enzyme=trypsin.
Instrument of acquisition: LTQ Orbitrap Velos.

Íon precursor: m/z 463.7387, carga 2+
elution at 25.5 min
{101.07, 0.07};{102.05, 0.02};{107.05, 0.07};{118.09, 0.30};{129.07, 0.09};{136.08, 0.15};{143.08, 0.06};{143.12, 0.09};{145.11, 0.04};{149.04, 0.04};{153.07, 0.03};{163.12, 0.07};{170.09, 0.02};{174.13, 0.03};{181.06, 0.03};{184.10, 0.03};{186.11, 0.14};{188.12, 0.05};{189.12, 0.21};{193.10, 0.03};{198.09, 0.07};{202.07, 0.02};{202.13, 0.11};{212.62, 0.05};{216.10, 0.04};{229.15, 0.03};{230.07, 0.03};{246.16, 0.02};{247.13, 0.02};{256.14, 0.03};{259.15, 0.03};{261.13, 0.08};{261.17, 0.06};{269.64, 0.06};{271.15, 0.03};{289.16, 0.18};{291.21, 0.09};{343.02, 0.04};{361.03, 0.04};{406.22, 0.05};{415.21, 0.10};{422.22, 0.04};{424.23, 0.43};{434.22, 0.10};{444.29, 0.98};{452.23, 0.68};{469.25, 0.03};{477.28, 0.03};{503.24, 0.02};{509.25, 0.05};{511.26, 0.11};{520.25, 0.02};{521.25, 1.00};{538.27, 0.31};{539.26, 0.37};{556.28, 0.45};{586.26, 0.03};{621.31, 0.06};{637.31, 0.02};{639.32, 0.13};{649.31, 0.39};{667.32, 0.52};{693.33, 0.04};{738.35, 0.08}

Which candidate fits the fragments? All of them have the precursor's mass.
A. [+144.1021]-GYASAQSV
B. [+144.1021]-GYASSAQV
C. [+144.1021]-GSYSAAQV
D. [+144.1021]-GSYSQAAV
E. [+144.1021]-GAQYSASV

D, namely [+144.1021]-GSYSQAAV.

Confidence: 0.99
Fragment ions:
101.07  imm(Q)
118.09  y(1)
136.08  imm(Y)
143.08  int(AA)
174.13  a(1)
189.12  y(2)
198.09  int(SQ-H2O)
202.13  b(1)
216.10  int(SQ)
261.17  a(2)
271.15  b(2)-H2O
289.16  b(2)
424.23  a(3)
434.22  b(3)-H2O
452.23  b(3)
511.26  a(4)
521.25  b(4)-H2O
539.26  b(4)
639.32  a(5)
649.31  b(5)-H2O
667.32  b(5)
738.35  b(6)